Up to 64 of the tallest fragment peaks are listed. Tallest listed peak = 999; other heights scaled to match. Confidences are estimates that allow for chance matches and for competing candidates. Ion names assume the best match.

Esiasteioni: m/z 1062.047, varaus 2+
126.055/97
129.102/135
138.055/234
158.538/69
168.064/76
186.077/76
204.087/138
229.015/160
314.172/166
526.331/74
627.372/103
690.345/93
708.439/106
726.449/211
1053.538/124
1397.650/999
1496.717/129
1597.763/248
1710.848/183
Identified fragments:
- y12, 1397.65
- y14, 1597.76
- b7, 726.45
- y15, 1710.85
- y13, 1496.72
- precursor-NH3²⁺, 1053.54
- b7-H2O, 708.44
- b6, 627.37
- y6, 690.35
- b5, 526.33
Best match: KNAVITVPAYFNDSQRQAT
P(correct): 0.90
Modifications: none | Chemical formula: C93H147N27O30 | Monoisotopic mass: 2122.0807 Da | Share of listed intensity explained: 66% | Protein's organism: Homo sapiens | Observed mass: 2122.079 Da | Order taken from the database: K1-V4, P8-D13, S14-T19

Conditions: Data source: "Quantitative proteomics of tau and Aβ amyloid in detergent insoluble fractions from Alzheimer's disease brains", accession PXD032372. The biological material was derived from Homo sapiens. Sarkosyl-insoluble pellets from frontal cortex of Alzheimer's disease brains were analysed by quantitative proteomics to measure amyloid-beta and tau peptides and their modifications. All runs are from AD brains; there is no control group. Recorded for this sample: material: frontal cortex; clinical group: Alzheimer's disease. Digested with Lys-N. The instrument in this experiment was Orbitrap Eclipse; ions were fragmented by HCD.